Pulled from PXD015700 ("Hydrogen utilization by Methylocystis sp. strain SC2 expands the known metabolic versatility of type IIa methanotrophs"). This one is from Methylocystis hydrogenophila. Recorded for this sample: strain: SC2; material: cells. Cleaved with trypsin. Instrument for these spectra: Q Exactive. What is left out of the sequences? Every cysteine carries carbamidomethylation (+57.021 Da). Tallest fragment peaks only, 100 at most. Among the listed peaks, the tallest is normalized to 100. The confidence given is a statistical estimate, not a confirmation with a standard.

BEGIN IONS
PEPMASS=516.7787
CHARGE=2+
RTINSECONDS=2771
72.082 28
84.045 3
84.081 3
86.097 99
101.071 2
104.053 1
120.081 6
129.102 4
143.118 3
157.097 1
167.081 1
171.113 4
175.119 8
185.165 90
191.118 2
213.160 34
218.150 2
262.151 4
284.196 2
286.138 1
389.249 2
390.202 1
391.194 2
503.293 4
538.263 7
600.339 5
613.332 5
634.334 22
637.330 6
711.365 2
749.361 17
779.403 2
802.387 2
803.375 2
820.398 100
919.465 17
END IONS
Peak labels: y1 (175.119), y3 (389.249), y4 (503.293), y5 (634.334), y6 (749.361), y7 (820.398), y8 (919.465), b2 (213.160), b3 (284.196), y7-18 (802.387), y7-17 (803.375), a2 (185.165), internal VA-28 (143.118), internal VA (171.113), internal VAD (286.138), imm. V (72.082), imm. L/I (86.097), imm. M (104.053)
Interpretation: IVADMNTLR
Confidence in the match: 99%
Also possible: none close
Modified residues: none; Share of listed intensity explained: 88%; Bonds covered: 7 of 8; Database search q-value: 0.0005; Residues the ladder does not order: T7-L8